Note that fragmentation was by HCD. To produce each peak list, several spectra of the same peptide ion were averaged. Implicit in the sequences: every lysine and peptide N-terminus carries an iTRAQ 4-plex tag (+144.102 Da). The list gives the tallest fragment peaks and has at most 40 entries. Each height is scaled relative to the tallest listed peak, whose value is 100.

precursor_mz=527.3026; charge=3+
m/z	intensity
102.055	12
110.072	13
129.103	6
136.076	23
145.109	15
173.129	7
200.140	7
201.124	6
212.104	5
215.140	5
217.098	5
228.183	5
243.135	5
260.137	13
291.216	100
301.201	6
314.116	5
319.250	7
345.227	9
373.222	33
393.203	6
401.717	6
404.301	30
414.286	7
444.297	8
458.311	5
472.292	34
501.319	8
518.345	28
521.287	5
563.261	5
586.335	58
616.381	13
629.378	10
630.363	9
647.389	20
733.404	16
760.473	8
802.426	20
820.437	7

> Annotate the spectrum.
ion	m/z
y1	291.216
y2	404.301
y3	518.345
y4	647.389
y5	760.473
b1	260.137
b2	373.222
b3	472.292
b4	586.335
b5	733.404
b6	820.437
y3-NH3	501.319
y4-H2O	629.378
y4-NH3	630.363
b6-H2O	802.426
a2	345.227
a3	444.297
internal-SL-CO	173.129
internal-SL	201.124
internal-LE-CO	215.140
internal-LE	243.135
immonium E	102.055
tag ion	145.109

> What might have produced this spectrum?
DLVNFSLENIK (0.99)

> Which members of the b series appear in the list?
b1, b2, b3, b4, b5 and b6.

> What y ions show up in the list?
y1, y2, y3, y4 and y5.

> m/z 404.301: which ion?
The peak at m/z 404.301 is assigned to y2, which represents the last 2 residues (IK), charge 1+.